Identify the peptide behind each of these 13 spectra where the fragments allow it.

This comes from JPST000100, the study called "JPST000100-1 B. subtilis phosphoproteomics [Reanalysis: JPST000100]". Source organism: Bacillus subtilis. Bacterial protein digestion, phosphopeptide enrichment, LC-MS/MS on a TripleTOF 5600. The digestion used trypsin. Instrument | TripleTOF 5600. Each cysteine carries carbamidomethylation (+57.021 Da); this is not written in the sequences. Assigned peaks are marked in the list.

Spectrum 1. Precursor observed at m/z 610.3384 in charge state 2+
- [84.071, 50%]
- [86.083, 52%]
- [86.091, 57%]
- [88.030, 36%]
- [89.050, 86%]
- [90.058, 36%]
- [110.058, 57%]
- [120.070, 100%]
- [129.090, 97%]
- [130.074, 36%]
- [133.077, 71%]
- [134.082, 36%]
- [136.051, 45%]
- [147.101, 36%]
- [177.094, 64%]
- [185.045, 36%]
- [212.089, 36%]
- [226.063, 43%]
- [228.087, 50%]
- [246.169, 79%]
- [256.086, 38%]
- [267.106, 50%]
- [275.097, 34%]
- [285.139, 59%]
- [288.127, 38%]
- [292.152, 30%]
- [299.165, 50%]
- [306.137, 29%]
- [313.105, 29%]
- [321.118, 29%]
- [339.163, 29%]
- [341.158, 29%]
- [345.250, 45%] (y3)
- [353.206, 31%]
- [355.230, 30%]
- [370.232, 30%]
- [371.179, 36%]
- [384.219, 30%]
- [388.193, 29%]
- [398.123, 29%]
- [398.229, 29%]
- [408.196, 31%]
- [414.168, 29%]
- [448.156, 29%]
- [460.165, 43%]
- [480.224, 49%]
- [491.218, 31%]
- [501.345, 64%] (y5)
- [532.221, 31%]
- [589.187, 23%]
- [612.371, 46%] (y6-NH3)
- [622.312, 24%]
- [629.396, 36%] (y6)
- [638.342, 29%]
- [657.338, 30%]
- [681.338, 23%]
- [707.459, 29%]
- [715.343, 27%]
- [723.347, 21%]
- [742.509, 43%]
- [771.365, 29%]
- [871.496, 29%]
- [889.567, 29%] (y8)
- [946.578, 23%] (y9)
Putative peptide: DGTGFIQGVVVK (confidence 0.90)
Modifications: none; Formula: C55H90N14O17; Bonds covered: 5 of 11; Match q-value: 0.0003; Observed mass: 1218.662 Da

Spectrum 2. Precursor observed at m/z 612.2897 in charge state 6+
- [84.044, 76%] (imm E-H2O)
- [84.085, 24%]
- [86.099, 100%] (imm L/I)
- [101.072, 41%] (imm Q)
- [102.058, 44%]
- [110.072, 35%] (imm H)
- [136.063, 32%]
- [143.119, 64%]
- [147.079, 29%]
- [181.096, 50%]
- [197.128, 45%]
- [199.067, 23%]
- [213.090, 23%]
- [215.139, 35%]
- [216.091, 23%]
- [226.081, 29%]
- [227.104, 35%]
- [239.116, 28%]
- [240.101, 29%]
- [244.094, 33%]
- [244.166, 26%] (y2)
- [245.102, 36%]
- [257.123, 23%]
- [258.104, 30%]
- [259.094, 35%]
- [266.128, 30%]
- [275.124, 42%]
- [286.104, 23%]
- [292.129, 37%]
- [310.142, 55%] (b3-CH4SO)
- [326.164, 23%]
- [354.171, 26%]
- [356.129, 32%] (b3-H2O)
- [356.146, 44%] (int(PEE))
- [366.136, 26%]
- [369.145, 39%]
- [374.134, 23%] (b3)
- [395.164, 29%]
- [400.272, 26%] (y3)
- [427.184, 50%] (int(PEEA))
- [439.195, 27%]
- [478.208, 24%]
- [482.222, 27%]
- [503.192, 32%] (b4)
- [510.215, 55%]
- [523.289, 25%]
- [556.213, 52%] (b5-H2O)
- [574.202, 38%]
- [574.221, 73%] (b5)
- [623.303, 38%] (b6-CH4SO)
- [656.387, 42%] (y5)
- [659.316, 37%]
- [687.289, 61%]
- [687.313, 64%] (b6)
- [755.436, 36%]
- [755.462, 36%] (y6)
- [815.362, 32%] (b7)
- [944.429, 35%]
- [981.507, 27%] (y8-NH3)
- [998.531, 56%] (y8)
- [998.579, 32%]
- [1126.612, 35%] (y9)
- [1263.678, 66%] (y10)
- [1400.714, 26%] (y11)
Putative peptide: M(+15.99)PEEAIQEIAVSSSEEQEQHHHQNEVQQRPK (confidence 0.90)
Modifications: oxidation on M1; Formula: C151H238N48O57S; Bonds covered: 13 of 30; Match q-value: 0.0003; Observed mass: 3667.695 Da

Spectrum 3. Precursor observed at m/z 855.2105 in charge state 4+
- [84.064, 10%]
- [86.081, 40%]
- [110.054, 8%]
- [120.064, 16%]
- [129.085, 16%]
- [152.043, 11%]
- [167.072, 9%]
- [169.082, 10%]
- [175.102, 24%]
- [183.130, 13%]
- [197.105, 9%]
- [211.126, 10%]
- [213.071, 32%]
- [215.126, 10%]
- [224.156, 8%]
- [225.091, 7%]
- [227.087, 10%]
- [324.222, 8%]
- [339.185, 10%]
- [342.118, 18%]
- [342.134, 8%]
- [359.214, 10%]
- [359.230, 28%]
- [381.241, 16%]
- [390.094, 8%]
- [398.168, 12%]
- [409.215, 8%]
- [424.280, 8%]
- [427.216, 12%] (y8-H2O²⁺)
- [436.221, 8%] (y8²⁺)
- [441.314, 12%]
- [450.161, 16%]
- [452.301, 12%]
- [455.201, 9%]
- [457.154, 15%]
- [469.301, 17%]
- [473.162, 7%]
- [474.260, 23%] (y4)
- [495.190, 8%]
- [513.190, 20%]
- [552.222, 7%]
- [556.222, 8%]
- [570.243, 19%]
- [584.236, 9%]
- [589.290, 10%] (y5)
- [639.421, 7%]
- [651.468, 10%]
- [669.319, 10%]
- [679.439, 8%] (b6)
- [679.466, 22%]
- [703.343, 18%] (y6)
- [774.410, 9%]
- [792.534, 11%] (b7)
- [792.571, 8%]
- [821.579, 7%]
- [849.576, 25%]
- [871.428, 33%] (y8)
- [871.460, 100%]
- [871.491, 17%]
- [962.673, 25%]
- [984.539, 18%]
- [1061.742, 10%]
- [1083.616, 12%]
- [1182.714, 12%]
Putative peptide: KLNIPIIGIVDTNCDPDEIDVVIPANDDAIR (confidence 0.60) / anything else (confidence 0.40)
Observed mass: 3416.813 Da

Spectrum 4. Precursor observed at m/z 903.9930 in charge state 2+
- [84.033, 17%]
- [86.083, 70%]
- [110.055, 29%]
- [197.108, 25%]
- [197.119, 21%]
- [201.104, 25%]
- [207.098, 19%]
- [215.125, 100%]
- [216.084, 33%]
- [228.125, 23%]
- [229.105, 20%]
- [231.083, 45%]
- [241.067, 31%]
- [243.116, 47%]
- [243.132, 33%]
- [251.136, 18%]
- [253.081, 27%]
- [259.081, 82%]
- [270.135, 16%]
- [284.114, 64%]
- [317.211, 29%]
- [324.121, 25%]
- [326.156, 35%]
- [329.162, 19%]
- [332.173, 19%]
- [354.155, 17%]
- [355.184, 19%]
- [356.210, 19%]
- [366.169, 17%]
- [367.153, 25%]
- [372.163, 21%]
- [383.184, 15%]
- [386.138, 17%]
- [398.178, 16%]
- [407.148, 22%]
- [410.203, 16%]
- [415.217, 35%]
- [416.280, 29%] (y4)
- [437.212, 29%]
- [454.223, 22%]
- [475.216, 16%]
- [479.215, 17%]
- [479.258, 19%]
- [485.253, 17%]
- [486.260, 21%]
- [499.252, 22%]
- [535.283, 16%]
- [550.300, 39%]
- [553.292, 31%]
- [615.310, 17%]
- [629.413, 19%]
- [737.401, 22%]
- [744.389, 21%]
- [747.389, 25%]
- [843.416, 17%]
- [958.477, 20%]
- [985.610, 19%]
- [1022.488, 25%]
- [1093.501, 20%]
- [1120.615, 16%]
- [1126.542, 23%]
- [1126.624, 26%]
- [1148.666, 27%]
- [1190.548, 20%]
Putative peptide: EEISTVYAGDIAAAVGLK (confidence 0.60) / anything else (confidence 0.40)
Observed mass: 1805.971 Da

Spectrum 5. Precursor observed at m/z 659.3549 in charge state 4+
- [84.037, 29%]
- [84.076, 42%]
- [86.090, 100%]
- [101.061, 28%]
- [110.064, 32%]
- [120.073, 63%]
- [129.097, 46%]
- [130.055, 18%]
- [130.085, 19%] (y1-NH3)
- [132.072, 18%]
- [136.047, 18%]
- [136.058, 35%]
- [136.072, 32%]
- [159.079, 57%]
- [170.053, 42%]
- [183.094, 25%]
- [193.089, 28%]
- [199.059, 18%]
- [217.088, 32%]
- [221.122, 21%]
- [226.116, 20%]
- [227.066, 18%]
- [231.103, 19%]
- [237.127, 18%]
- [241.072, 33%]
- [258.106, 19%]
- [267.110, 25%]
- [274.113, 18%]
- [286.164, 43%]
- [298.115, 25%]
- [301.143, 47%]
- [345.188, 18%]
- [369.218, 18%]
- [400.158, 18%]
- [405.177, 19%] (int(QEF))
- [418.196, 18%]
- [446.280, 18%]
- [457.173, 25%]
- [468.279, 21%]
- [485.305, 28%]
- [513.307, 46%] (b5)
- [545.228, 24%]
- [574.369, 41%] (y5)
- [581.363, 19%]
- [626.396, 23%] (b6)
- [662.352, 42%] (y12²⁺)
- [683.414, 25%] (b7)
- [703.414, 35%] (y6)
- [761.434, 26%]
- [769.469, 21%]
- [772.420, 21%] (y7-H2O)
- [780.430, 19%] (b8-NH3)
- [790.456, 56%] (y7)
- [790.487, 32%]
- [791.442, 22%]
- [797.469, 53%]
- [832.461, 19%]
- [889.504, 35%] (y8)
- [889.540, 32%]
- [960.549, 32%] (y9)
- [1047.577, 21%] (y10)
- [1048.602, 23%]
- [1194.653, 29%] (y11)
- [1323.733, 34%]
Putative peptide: KGDIVIGNLSWQEFSAVSESALRK (confidence 0.90)
Modifications: none; Formula: C117H188N32O37; Bonds covered: 11 of 23; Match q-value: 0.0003; Observed mass: 2633.390 Da

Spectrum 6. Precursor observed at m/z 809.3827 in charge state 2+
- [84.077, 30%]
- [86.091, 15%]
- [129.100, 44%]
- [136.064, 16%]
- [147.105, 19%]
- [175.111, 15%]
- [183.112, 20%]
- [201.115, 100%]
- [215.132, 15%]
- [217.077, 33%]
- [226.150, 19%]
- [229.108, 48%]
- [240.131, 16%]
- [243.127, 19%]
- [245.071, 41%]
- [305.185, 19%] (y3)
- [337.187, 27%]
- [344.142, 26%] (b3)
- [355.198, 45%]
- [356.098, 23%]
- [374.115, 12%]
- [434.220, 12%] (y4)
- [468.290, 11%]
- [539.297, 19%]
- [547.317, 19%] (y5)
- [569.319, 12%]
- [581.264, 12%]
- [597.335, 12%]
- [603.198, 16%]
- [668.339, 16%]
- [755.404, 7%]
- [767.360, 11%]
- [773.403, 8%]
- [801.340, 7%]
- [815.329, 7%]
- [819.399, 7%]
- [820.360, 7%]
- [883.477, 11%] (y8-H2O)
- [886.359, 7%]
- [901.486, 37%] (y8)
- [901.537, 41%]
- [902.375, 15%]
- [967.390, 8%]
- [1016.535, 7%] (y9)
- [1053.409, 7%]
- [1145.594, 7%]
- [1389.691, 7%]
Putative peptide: DLDEEDPKEIEASK (confidence 0.90)
Modifications: none; Formula: C67H108N16O30; Bonds covered: 6 of 13; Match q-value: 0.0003; Observed mass: 1616.751 Da

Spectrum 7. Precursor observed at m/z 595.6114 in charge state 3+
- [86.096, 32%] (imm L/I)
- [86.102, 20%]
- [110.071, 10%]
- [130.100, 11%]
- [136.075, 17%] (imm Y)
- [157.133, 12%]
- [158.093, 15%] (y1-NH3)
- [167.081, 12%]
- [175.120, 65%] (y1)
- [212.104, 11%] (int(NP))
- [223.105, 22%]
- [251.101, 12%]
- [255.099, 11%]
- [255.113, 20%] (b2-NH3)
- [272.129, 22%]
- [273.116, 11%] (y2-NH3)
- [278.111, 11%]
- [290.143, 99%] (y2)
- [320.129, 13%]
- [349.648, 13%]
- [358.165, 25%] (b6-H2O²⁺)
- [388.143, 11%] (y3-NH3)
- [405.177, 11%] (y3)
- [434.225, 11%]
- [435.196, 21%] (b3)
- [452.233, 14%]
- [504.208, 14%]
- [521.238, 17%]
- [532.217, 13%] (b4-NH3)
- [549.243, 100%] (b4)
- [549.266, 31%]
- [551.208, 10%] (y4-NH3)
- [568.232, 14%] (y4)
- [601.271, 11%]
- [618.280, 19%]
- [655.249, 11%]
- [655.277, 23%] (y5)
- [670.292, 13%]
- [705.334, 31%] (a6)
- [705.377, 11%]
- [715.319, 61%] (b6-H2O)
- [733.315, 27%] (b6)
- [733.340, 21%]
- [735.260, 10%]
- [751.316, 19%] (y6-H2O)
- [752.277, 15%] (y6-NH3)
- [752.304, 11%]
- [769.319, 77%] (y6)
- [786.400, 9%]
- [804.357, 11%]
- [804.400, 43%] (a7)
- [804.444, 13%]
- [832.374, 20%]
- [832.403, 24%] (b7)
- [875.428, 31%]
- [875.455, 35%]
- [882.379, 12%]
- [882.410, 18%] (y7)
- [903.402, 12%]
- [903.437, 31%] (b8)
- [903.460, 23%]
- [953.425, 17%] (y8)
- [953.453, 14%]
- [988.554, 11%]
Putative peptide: DRYNPSVAINSYDDR (confidence 0.99)
Modifications: none; Formula: C75H113N23O28; Bonds covered: 11 of 14; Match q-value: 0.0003; Observed mass: 1783.812 Da

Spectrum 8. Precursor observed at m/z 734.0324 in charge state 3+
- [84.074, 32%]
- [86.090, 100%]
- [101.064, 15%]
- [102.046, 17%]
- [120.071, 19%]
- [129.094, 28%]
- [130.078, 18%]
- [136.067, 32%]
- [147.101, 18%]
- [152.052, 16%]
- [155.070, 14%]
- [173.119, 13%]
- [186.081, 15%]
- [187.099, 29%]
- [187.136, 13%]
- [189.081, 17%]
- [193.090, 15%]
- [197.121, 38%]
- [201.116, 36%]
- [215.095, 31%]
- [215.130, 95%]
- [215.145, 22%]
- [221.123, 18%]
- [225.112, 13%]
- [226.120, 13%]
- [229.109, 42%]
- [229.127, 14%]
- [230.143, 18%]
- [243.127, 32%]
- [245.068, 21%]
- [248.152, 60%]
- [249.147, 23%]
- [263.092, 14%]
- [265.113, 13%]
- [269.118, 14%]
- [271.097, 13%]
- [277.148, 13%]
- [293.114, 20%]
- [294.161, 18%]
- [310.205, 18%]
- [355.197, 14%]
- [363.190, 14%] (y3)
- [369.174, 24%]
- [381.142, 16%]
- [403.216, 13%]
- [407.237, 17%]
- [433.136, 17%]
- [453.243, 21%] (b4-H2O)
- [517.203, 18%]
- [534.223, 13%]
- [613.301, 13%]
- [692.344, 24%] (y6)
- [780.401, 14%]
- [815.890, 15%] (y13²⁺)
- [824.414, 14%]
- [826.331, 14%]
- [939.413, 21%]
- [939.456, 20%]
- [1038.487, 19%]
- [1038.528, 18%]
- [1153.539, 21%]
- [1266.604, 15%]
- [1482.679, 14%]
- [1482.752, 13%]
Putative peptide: ELIDVLYERFDDLSEDTK (confidence 0.60) / anything else (confidence 0.40)
Observed mass: 2199.075 Da

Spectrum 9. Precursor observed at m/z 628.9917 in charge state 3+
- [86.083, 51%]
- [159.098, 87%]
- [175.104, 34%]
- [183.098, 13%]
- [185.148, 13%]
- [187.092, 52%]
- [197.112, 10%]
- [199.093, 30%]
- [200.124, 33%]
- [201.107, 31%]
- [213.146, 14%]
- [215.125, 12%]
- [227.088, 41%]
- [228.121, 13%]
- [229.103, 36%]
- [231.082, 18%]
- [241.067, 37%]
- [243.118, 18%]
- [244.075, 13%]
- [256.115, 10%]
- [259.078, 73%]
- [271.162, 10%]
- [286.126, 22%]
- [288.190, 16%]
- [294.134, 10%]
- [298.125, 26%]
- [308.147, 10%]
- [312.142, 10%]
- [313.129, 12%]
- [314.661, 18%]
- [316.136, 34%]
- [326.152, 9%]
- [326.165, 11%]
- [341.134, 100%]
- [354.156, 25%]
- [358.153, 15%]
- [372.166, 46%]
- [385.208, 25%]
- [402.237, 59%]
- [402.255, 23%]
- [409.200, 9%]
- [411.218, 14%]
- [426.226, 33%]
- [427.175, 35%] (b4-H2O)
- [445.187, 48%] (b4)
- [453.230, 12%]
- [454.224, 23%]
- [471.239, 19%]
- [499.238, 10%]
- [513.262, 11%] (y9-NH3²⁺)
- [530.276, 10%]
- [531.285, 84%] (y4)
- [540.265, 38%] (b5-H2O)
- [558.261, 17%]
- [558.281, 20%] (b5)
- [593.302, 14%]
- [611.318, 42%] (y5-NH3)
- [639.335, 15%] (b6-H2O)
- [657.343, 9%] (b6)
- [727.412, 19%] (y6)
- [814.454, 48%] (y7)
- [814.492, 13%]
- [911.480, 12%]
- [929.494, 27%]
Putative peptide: SVEELVADLDSVPENIR (confidence 0.90)
Modifications: none; Formula: C80H133N21O31; Bonds covered: 6 of 16; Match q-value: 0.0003; Observed mass: 1883.953 Da

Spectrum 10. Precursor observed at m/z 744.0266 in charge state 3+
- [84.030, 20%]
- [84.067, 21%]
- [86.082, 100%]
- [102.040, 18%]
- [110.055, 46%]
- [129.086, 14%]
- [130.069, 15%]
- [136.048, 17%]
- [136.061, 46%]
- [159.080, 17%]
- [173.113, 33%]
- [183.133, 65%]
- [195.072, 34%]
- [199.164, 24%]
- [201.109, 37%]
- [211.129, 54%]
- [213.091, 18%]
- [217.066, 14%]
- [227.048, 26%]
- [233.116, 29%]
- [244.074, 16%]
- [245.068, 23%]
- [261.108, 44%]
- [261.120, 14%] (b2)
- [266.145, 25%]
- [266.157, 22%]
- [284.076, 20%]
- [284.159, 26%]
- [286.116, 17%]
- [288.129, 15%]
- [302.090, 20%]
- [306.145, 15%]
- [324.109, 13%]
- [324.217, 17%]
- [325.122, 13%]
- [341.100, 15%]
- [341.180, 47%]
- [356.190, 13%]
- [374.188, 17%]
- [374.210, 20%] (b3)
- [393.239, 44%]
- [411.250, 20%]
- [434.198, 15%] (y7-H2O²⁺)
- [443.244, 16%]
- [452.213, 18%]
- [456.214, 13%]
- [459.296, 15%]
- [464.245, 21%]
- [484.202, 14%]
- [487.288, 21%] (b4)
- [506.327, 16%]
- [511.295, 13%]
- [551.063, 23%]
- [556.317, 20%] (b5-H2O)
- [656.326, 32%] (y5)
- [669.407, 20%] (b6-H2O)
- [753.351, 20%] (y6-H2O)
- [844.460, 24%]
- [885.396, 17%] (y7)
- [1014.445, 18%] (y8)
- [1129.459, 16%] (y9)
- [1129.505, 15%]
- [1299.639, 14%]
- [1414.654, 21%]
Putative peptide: YPIISIEDGLDENDWEGHK (confidence 0.90)
Modifications: none; Formula: C99H144N24O35; Bonds covered: 7 of 18; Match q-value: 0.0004; Observed mass: 2229.058 Da

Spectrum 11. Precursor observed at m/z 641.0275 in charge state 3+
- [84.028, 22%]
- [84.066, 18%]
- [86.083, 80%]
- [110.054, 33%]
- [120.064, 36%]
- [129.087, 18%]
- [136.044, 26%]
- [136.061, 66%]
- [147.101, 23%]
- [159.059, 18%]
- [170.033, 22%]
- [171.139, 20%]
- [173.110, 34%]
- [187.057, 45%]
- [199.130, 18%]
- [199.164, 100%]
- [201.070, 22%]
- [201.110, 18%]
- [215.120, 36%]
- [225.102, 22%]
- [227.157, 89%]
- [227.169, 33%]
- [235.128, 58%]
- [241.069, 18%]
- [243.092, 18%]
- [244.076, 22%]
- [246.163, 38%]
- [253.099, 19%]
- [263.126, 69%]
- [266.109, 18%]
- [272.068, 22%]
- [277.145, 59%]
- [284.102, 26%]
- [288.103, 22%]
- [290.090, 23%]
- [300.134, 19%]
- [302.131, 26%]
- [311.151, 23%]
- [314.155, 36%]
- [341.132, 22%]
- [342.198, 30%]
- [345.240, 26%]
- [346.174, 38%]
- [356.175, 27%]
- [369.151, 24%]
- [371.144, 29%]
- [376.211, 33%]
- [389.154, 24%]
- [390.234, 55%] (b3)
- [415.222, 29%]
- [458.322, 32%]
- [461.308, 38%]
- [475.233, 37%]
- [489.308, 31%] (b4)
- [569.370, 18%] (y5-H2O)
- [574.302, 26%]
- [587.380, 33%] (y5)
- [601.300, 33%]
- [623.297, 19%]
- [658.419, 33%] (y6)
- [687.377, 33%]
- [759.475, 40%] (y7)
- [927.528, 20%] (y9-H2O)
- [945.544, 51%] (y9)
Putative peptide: IIYVVSDSVGETAELVVK (confidence 0.90)
Modifications: none; Formula: C87H145N19O29; Bonds covered: 6 of 17; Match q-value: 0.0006; Observed mass: 1920.061 Da

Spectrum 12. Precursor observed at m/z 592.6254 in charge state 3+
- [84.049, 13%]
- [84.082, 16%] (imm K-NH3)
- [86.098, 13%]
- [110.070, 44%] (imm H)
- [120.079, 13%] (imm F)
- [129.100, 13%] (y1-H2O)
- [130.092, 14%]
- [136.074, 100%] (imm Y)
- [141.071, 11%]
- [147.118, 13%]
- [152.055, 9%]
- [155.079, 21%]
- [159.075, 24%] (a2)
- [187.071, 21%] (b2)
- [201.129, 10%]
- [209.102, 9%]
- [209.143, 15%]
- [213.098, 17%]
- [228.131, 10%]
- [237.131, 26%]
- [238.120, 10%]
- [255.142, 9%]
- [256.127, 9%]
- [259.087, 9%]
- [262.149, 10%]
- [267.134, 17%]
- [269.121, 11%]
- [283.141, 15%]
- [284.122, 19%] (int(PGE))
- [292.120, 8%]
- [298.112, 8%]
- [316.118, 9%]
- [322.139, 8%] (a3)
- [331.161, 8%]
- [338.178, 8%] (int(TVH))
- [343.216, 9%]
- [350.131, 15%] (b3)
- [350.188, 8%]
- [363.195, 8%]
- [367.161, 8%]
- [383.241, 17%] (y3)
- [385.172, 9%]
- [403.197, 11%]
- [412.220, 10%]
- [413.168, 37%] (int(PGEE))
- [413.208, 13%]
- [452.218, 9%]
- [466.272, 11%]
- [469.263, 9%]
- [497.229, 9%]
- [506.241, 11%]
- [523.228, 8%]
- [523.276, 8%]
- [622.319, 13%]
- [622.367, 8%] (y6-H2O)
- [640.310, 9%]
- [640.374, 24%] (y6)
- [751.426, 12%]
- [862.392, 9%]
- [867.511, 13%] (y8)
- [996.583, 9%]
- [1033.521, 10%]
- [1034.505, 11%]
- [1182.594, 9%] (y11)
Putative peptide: DAYFPGEEVQGTVHVK (confidence 0.90)
Modifications: none; Formula: C80H118N20O26; Bonds covered: 6 of 15; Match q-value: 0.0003; Observed mass: 1774.854 Da

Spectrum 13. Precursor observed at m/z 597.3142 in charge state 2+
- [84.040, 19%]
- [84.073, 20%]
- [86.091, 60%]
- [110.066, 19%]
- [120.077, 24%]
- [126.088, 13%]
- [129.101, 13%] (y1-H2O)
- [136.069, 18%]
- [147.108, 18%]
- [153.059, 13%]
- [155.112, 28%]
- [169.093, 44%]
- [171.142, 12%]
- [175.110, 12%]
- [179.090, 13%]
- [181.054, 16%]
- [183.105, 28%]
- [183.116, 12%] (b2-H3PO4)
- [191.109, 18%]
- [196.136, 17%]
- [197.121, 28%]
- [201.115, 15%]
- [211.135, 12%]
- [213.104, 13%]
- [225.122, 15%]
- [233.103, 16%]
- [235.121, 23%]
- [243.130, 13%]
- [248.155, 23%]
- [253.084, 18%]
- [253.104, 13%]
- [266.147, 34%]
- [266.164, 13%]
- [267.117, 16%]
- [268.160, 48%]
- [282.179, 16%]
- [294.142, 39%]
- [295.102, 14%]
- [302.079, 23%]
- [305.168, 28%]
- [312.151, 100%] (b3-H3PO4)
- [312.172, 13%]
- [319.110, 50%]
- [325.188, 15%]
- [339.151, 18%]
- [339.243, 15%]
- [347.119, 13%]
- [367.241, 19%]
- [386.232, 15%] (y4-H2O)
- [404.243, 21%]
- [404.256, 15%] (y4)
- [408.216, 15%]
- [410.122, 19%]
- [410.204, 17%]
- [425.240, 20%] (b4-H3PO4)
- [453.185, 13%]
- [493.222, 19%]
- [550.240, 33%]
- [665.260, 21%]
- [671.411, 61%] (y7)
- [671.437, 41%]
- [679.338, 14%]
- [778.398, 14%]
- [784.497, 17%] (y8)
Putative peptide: S(+79.97)LEIPAVVGTK (confidence 0.90)
Modifications: phosphorylation on S1; Formula: C50H89N12O19P; Bonds covered: 3 of 10; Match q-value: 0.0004; Observed mass: 1192.614 Da